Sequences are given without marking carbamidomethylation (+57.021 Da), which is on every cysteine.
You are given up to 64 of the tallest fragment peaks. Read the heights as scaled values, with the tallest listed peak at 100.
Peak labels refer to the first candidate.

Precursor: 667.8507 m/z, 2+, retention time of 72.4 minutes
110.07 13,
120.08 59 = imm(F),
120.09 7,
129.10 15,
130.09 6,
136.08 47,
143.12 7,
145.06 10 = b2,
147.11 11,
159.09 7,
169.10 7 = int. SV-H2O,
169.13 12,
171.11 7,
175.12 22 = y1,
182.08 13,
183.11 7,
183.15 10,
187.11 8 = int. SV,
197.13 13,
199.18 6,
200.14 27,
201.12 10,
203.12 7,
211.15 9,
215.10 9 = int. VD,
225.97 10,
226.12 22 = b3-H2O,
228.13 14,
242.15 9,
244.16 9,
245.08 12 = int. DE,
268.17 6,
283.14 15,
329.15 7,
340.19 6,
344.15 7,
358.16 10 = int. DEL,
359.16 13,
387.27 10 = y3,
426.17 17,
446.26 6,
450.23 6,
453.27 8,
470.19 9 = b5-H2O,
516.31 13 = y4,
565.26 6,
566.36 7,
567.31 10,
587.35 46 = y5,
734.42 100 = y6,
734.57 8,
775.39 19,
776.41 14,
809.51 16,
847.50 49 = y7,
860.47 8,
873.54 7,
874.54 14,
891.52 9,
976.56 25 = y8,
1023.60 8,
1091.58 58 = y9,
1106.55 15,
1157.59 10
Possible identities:
- GSVDELFAEIVR 99%
Molecular formula: C59H95N15O20; Theoretical neutral mass: 1333.6878 Da; Precursor error: -0.7 ppm; Explained intensity: 47%; Bond coverage: 9 of 11; Protein: small monomeric GTPase (F2P81_000644, A0A6A4TWU8); Location: 151-162; Order not fixed by the main ion series: G1-S2, I10-V11

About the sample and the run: The biological material was derived from Scophthalmus maximus. Conditions of this sample: material: liver lipid droplets; time: 48 hours post-injection; treatment: PBS injection (control). The protease here was trypsin. How were the spectra acquired? On Q Exactive HF, using HCD.